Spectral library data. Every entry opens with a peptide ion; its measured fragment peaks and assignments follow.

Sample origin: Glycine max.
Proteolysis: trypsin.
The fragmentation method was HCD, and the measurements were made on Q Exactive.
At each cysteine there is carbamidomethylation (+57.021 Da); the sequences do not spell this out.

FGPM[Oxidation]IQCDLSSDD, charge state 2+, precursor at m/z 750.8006
108.4524	3	?
108.5434	4	?
120.0808	4	immonium F
134.0447	32	y(1)
147.0762	5	internal SS-CO
156.9008	4	?
157.0606	25	internal SS-H2O
175.0712	38	internal SS
182.1152	3	?
185.0555	6	internal SD-H2O
189.0502	6	?
201.1230	6	internal LS
203.0659	79	internal SD
213.0505	7	?
214.0343	4	?
229.1180	4	internal DL
231.0608	17	y(2)-H2O
234.5078	4	?
242.1498	4	internal IQ
245.0950	23	internal PM[Oxidation]
249.0714	100	y(2)
254.0768	7	?
262.1216	6	?
262.3861	4	?
272.0871	32	internal SSD-H2O
276.0643	33	internal CD
290.0981	27	internal SSD
292.9926	4	?
302.1167	21	internal GPM[Oxidation]
302.1494	6	b(3)
302.2784	3	?
308.6703	3	?
316.1501	6	internal DLS
318.0927	15	y(3)-H2O
336.1031	32	y(3)
345.6670	17	?
358.1783	7	internal PM[Oxidation]I
369.1038	3	?
387.0963	13	?
387.1147	5	?
389.1480	14	internal CDL
405.1249	22	y(4)-H2O
415.1997	5	internal GPM[Oxidation]I
423.1350	24	y(4)
449.1852	30	b(4)
470.2757	4	?
476.1812	6	internal CDLS
486.2376	6	internal PM[Oxidation]IQ
498.2700	14	b(5)-CH4SO
500.1803	5	?
500.1978	4	?
517.2070	6	internal IQCD
517.2467	4	?
534.2741	26	a(5)
560.2160	7	?
562.2687	25	b(5)
626.3301	5	b(6)-CH4SO
646.2643	4	internal PM[Oxidation]IQC
690.3274	27	b(6)
812.3934	4	?
921.3153	4	y(8)-H2O
947.3687	5	b(8)-H2O
965.3837	60	b(8)
1078.4664	14	b(9)
Reliability: high, 99%

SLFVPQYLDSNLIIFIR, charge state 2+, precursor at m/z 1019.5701
156.1941	5	?
163.7394	6	?
173.1283	9	a(2)
175.1185	6	y(1)
184.6776	5	?
199.4576	5	?
201.1230	57	b(2)
219.1489	6	?
226.1182	42	internal PQ
245.4991	5	?
262.7084	7	?
327.1813	6	?
348.1913	80	b(3)
389.1816	8	internal PQY
400.9095	6	?
435.2709	10	y(3)
447.2588	6	b(4)
468.7157	6	?
489.5610	6	?
498.8193	5	?
503.4205	6	?
506.3673	5	?
548.3546	6	y(4)
597.5853	6	?
734.6038	7	?
761.5679	5	?
796.4431	22	y(13)++
811.0457	6	?
851.9747	6	?
975.5948	10	y(8)
1090.6238	21	y(9)
1128.0002	7	?
1203.4689	7	?
1203.7073	25	y(10)
1237.1691	6	?
1275.4309	6	?
1366.7700	12	y(11)
1581.9059	7	?
1591.8812	100	y(13)
2079.4749	7	?
2080.3308	7	?
Reliability: high, 99%